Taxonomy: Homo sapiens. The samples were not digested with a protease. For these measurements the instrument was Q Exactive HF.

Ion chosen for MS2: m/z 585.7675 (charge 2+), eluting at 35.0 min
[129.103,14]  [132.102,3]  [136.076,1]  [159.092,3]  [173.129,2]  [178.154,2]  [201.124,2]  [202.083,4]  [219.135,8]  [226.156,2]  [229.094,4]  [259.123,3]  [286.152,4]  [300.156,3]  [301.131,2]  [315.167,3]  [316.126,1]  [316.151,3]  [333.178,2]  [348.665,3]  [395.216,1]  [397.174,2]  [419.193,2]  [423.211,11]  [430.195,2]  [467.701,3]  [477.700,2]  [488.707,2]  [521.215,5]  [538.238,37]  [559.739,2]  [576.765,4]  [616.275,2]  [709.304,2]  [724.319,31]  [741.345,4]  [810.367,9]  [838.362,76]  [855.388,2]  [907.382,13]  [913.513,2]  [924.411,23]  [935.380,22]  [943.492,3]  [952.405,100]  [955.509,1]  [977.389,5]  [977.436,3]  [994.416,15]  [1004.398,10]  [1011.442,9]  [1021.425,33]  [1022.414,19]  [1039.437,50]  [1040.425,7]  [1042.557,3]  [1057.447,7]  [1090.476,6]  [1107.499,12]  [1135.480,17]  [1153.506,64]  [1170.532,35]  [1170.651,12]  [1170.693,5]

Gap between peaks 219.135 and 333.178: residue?
The residue mass of asparagine (N) is 114.043, which matches the gap of 114.043.

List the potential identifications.
REHDWNNSI
Confidence: 0.99
Also possible: none

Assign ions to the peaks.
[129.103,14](?)  [132.102,3](y1)  [136.076,1](?)  [159.092,3](imm. W)  [173.129,2](?)  [178.154,2](?)  [201.124,2](y2-H2O)  [202.083,4](NS internal)  [219.135,8](y2)  [226.156,2](?)  [229.094,4](NN internal)  [259.123,3](?)  [286.152,4](b2)  [300.156,3](?)  [301.131,2](WN internal)  [315.167,3](y3-H2O)  [316.126,1](NNS internal)  [316.151,3](y3-NH3)  [333.178,2](y3)  [348.665,3](?)  [395.216,1](a3)  [397.174,2](?)  [419.193,2](?)  [423.211,11](b3)  [430.195,2](y4-NH3)  [467.701,3](b7-H2O 2+)  [477.700,2](?)  [488.707,2](?)  [521.215,5](b4-NH3)  [538.238,37](b4)  [559.739,2](?)  [576.765,4](precursor-H2O 2+)  [616.275,2](y5-NH3)  [709.304,2](?)  [724.319,31](b5)  [741.345,4](?)  [810.367,9](a6)  [838.362,76](b6)  [855.388,2](?)  [907.382,13](?)  [913.513,2](?)  [924.411,23](a7)  [935.380,22](b7-NH3)  [943.492,3](?)  [952.405,100](b7)  [955.509,1](?)  [977.389,5](?)  [977.436,3](?)  [994.416,15](?)  [1004.398,10](?)  [1011.442,9](a8)  [1021.425,33](b8-H2O)  [1022.414,19](b8-NH3)  [1039.437,50](b8)  [1040.425,7](?)  [1042.557,3](?)  [1057.447,7](?)  [1090.476,6](?)  [1107.499,12](?)  [1135.480,17](?)  [1153.506,64](?)  [1170.532,35](precursor)  [1170.651,12](?)  [1170.693,5](?)